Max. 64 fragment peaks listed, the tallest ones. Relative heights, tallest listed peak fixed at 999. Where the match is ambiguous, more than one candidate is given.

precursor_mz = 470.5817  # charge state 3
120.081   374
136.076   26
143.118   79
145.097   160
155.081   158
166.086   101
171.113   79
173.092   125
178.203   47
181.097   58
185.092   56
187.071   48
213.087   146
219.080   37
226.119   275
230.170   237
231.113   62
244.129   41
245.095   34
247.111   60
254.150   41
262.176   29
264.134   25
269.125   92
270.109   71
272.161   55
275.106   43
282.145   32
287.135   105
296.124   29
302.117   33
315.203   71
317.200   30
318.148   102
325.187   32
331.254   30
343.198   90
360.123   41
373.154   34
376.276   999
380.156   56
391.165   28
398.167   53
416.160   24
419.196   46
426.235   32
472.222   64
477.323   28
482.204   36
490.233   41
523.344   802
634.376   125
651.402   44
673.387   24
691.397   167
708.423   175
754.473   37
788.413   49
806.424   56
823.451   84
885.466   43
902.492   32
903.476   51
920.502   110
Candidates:
- ATAVM[Oxidation]PDGQFK[TMT6plex] (prob. 0.99)
Chemical formula: C59[13C]4H101N14[15N]O19S; Calculated monoisotopic mass: 1408.7223 Da; Share of listed intensity explained: 82%; Cleavages seen: 9 of 10; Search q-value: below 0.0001; Protein: Peroxiredoxin-1 (Prdx1, P35700); Measured neutral mass: 1408.723 Da; Residues the ladder does not order: A1-T2
Annotation:
120.081   374 = imm. F
136.076   26 = unassigned
143.118   79 = AV-CO internal
145.097   160 = a2
155.081   158 = b2-H2O
166.086   101 = unassigned
171.113   79 = AV internal
173.092   125 = b2
178.203   47 = unassigned
181.097   58 = unassigned
185.092   56 = PD-CO internal
187.071   48 = unassigned
213.087   146 = PD internal
219.080   37 = unassigned
226.119   275 = b3-H2O
230.170   237 = intact tag
231.113   62 = unassigned
244.129   41 = b3
245.095   34 = M[Oxidation]P internal
247.111   60 = VM[Oxidation] internal
254.150   41 = TAV-H2O internal
262.176   29 = y2(2+)
264.134   25 = unassigned
269.125   92 = unassigned
270.109   71 = PDG internal
272.161   55 = TAV internal
275.106   43 = unassigned
282.145   32 = unassigned
287.135   105 = unassigned
296.124   29 = unassigned
302.117   33 = unassigned
315.203   71 = a4
317.200   30 = unassigned
318.148   102 = AVM[Oxidation] internal
325.187   32 = b4-H2O
331.254   30 = unassigned
343.198   90 = b4
360.123   41 = M[Oxidation]PD internal
373.154   34 = unassigned
376.276   999 = y1
380.156   56 = unassigned
391.165   28 = unassigned
398.167   53 = PDGQ internal
416.160   24 = unassigned
419.196   46 = TAVM[Oxidation] internal
426.235   32 = b5-CH4SO
472.222   64 = b5-H2O
477.323   28 = unassigned
482.204   36 = unassigned
490.233   41 = b5
523.344   802 = y2
634.376   125 = y3-NH3
651.402   44 = y3
673.387   24 = unassigned
691.397   167 = y4-NH3
708.423   175 = y4
754.473   37 = unassigned
788.413   49 = unassigned
806.424   56 = y5-NH3
823.451   84 = y5
885.466   43 = unassigned
902.492   32 = y6-H2O
903.476   51 = y6-NH3
920.502   110 = y6

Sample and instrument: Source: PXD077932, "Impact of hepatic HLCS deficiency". Material from Mus musculus was analysed. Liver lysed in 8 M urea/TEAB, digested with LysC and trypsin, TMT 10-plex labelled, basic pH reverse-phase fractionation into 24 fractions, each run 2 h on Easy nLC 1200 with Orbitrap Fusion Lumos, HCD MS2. Experimental condition: run type: fraction series; material: liver; genotype: Hlcs floxed; time: 24 h fasted; tmt mix: eGFP-injected control and iCre-injected Hlcs liver knockout; fraction: 24. The protein sample was treated with trypsin for digestion. Fragment spectra were generated by HCD and measured on Orbitrap Fusion Lumos.